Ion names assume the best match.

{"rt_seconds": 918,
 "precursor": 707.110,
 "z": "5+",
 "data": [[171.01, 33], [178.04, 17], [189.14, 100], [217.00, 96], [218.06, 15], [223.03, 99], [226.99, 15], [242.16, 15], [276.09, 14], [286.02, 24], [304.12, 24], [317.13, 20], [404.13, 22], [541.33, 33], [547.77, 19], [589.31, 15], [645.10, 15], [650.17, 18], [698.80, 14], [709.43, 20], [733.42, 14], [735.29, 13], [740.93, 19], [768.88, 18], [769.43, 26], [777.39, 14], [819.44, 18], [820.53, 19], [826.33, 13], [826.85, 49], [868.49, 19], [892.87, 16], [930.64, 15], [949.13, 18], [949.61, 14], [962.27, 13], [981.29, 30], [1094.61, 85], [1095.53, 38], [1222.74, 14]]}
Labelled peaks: 404.13 y3, 541.33 y4, 868.49 y7, 1094.61 y9, 547.77 y9^2, 1222.74 y10, 768.88 y13^2, 826.85 y14^2, 949.13 y16^2, 217.00 b2, 304.12 b3, 286.02 b3-18, 189.14 a2, 276.09 y2 or a3, 1095.53 y9 iso1
Candidate sequences:
#1 SESYSEDKC(cam)DMDSTNMDSNLKPEEVVHKEK, probability 90%
Mods: carbamidomethylation on C9; Molecular formula: C143H227N39O59S3; Bond coverage: 10 of 29; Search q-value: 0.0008; From protein: Biorientation of chromosomes in cell division protein 1-like 1 (BOD1L1, Q8NFC6); Residues: 868-897; Organism: Homo sapiens; Precursor neutral mass: 3530.514 Da; Order taken from the database: S1-E2, Y4-T14, N15-M16, S18-L20, P22-E23, E24-V26, K28-K30

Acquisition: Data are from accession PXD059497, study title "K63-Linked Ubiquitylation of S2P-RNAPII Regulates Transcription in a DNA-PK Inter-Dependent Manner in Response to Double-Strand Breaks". Derived from Homo sapiens. Cleavage enzyme: trypsin. MS instrument: Orbitrap Fusion Lumos | fragmentation: HCD. MS2 resolution: low (0.5 m/z tolerance).